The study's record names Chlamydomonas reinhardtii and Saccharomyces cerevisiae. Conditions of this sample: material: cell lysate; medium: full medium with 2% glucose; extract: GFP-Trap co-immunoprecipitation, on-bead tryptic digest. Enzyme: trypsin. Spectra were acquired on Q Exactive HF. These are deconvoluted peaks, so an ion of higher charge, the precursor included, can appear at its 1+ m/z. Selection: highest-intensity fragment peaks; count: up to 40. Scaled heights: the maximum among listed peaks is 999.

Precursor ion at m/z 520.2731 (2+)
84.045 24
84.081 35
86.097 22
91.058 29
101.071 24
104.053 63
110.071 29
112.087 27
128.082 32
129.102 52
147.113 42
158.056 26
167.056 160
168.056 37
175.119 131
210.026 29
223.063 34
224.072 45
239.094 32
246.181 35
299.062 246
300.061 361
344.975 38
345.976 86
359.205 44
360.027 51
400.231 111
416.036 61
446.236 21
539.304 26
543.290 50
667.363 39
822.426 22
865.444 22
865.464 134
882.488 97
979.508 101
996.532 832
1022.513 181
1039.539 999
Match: (+43.01)-NPTQRPQR, 40%
Precursor neutral mass: 1038.532 Da
What each peak is: {"175.119": "y1 +R", "400.231": "y3 +PQ", "882.488": "y7", "158.056": "b1 +(+43.01)-N", "539.304": "y4-NH3", "667.363": "y5-NH3", "865.464": "y7-NH3", "1039.539": "prec", "84.045": "imm. Q-NH3", "101.071": "imm. Q", "112.087": "imm. R-NH3"}